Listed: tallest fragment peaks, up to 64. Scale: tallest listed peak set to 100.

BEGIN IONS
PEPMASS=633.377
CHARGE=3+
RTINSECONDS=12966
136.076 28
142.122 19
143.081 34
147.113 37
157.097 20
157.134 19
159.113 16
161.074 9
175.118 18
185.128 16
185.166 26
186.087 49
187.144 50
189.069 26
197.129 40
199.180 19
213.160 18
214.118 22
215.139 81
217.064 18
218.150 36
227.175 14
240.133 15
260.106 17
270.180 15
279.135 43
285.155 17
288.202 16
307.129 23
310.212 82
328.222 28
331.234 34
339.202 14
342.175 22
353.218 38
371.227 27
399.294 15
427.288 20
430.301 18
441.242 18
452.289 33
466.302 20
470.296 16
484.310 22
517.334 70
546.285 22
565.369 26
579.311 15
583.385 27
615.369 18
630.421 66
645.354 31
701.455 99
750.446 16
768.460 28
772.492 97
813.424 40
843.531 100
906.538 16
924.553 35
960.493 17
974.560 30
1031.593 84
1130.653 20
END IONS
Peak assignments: internal AA 143.081, y1 147.113, internal VG 157.097, internal AI-CO 157.134, internal GM-CO 161.074, internal AI 185.128, internal IV-CO 185.166, internal GQ 186.087, a2 187.144, internal GM 189.069, b2-H2O 197.129, internal IV 213.160, internal GVG 214.118, b2 215.139, y2 218.150, internal GMA 260.106, internal IVG 270.180, internal VGQ 285.155, b3-H2O 310.212, b3 328.222, y3 331.234, internal GVGQ 342.175, internal TIVG 371.227, a4 399.294, b4 427.288, y4 430.301, b5-H2O 466.302, b5 484.310, y5 517.334, b6-H2O 565.369, b6 583.385, y6 630.421, y7 701.455, b8-H2O 750.446, b8 768.460, y8 772.492, y9 843.531, b10-H2O 906.538, b10 924.553, y10 974.560, y11 1031.593, y12 1130.653
Peptide matches:
#1 ITIVGVGQVGMAAAISVLAK, probability 99%
Matched intensity: 76% | Cleavages seen: 17 of 19 | Neutral mass: 1897.109 Da | Stretches of unproven order: I1-T2, G7-Q8

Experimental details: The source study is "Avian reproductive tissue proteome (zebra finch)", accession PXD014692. In terms of species, the sample is from Taeniopygia guttata. Gonads dounced in RIPA buffer, 150 µg protein run on NuPAGE gel, 4 molecular-weight fractions per sample, in-gel trypsin digestion, StageTip desalting; EASY-nLC 1200 C18 215-min gradient, Q Exactive HF Top20 DDA, MaxQuant LFQ. Proteins were digested with trypsin. Precursors were fragmented using HCD.